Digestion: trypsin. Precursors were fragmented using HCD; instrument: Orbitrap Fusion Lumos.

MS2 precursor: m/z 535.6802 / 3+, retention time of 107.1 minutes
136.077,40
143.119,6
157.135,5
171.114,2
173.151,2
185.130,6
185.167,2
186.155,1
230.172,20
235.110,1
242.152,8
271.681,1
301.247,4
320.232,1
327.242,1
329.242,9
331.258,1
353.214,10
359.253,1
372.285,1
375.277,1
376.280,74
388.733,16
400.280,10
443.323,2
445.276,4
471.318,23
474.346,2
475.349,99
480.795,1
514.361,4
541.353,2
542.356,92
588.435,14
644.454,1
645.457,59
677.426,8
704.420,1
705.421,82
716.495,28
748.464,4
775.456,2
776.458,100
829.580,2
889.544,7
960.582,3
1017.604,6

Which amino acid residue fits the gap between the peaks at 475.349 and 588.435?
Observed difference: 113.086. Matching residue: leucine or isoleucine (L/I). Residue mass: 113.084.

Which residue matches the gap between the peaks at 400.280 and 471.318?
The observed gap, 71.038, agrees with the residue mass of alanine (A), 71.037.

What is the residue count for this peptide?
It has 12 residues.

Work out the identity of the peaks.
376.280: y1 +K(tmt), 475.349: y2 +V, 588.435: y3 +I, 645.457: y4 +G, 716.495: y5 +A, 829.580: y6 +I, 329.242: b1 +(tmt)-V, 400.280: b2 +A, 471.318: b3 +A, 542.356: b4 +A, 705.421: b5 +Y, 776.458: b6 +A, 889.544: b7 +I, 960.582: b8 +A, 1017.604: b9 +G, 359.253: y1-NH3, 301.247: a1, 372.285: a2, 443.323: a3, 514.361: a4, 677.426: a5, 748.464: a6, 143.119: int GI-CO, 157.135: int AI-CO, 171.114: int GI, 185.130: int AI, 235.110: int AY, 242.152: int IAG, 136.077: immonium Y, 230.172: tag ion

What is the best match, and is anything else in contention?
(tmt)-VAAAYAIAGIVK(tmt) [99%]